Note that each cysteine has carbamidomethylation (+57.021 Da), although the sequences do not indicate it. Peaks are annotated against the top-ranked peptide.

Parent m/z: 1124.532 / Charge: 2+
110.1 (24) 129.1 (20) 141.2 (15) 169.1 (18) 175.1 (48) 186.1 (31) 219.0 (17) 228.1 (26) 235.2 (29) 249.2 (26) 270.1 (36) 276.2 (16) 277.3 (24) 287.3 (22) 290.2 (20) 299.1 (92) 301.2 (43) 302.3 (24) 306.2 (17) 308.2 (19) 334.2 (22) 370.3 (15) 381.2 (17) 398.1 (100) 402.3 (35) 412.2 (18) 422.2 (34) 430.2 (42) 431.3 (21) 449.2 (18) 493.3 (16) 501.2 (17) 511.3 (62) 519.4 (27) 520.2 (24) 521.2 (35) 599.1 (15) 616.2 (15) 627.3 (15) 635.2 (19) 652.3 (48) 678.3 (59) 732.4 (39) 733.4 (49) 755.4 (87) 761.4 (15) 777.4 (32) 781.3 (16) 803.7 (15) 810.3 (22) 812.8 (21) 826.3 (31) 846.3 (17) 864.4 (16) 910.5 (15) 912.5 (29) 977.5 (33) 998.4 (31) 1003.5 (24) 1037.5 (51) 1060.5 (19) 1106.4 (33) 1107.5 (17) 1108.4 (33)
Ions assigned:
y1 +R 175.1
y5 652.3
y7 +GT 810.3
y9 +TS 998.4
y14²⁺ 812.8
b2 +(+42.01)-AN 228.1
b3 +A 299.1
b4 +V 398.1
b5 +L 511.3
b7 +LH 761.4
b19²⁺ 1037.5
y5-NH3 635.2
b4-NH3 381.2
b5-H2O 493.3
a7 733.4
imm(H) 110.1
What it could be:
  (+42.01)-ANAVLLHSCEITSGTPGCYR: 0.75
  anything else: 0.25

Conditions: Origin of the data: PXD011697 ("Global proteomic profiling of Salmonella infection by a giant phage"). Derived from Salmonella phage SPN3US. Recorded for this sample: material: cells; medium: M9CA medium with glucose. Digestion: trypsin. Spectra from Orbitrap Fusion Lumos. Fragment m/z values are accurate only to about 0.5.